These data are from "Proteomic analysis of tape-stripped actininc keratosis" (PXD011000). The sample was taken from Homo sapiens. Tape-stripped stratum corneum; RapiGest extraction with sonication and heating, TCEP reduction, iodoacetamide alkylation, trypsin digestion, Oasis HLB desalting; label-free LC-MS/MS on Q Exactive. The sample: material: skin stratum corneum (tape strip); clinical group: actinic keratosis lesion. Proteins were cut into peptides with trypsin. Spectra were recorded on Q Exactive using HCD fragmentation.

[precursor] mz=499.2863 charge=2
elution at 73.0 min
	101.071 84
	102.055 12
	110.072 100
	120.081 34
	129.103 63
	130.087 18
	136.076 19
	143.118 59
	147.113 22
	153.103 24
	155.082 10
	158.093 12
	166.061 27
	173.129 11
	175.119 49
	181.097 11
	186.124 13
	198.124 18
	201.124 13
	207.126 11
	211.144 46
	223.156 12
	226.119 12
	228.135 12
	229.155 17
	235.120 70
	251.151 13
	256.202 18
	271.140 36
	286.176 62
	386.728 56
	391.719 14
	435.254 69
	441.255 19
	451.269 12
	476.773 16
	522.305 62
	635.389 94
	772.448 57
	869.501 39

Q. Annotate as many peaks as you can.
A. y1 +R 175.119; y3 +YL 451.269; y4 +A 522.305; y5 +L 635.389; y6 +H 772.448; y6^2 386.728; y7 +P 869.501; y7^2 435.254; b2 +[Carbamidomethyl]-AP 226.119; y1-NH3 158.093; a1 101.071; a2 198.124; int(PH-CO) 207.126; int(HL-CO) 223.156; int(PH) 235.120; int(HL) 251.151; imm. H 110.072; imm. Y 136.076

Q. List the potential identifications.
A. [Carbamidomethyl]-APHLAYLR
Probability correct: 85%

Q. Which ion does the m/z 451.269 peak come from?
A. Ion: y3. m/z: 451.269. Corresponds to the last 3 residues (YLR), charge 1+.

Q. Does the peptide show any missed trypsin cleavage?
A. Zero missed sites.

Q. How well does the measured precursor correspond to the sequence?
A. The calculated value is m/z 499.2825, and the resulting error is +7.6 ppm.